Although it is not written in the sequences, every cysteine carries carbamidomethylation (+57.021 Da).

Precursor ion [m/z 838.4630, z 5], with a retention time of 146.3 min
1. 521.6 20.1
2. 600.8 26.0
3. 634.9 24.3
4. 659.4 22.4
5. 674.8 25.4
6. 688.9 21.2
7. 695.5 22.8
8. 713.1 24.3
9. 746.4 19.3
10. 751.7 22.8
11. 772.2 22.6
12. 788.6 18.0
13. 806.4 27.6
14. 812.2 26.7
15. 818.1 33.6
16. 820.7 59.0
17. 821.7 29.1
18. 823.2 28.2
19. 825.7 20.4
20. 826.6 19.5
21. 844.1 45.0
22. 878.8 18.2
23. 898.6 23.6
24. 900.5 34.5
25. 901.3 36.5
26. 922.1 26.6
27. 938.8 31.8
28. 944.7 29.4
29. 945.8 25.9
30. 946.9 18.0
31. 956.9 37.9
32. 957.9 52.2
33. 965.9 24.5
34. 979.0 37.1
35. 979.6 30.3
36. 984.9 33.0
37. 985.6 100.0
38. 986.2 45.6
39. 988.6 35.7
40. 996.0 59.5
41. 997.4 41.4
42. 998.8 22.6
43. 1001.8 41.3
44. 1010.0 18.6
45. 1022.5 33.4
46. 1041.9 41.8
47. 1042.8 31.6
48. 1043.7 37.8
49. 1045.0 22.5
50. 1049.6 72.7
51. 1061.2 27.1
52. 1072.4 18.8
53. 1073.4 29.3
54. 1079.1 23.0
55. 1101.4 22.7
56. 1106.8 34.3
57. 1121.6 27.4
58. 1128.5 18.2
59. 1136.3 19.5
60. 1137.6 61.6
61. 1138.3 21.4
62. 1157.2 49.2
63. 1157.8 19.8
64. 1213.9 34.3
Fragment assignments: 844.1 [y15²⁺], 1041.9 [y19²⁺], 1106.8 [y20²⁺], 1157.2 [y21²⁺], 1213.9 [y22²⁺], 996.0 [y27³⁺], 1049.6 [y28³⁺], 944.7 [b10], 1043.7 [b11], 659.4 [b13²⁺], 825.7 [b16²⁺]
What it could be:
  LAAEGK[+8.0142]PVLGVCNGFQILTEIGLLPGALLHNDSHLFISR[+10.0083], high
Chemical formula: C177[13C]12H305N45[15N]6O53S
Precursor error: +2.4 ppm
Intensity explained: 22%
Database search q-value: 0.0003
Organism: Staphylococcus aureus
Order taken from the database: L1-G10, G14-Q16, I21-L24, P25-R39

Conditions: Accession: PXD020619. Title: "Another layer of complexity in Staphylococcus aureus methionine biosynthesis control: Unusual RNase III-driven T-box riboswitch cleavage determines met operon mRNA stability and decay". Taxon: Staphylococcus aureus subsp. aureus str. Newman. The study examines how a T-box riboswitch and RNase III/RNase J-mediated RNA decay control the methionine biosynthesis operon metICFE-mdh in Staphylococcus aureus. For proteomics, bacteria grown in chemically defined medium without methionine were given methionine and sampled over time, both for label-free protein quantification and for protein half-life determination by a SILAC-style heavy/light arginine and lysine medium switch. The proteins underwent trypsin digestion. How were the ions fragmented? By CID. Low-resolution MS/MS; allow 0.5 m/z on fragment masses.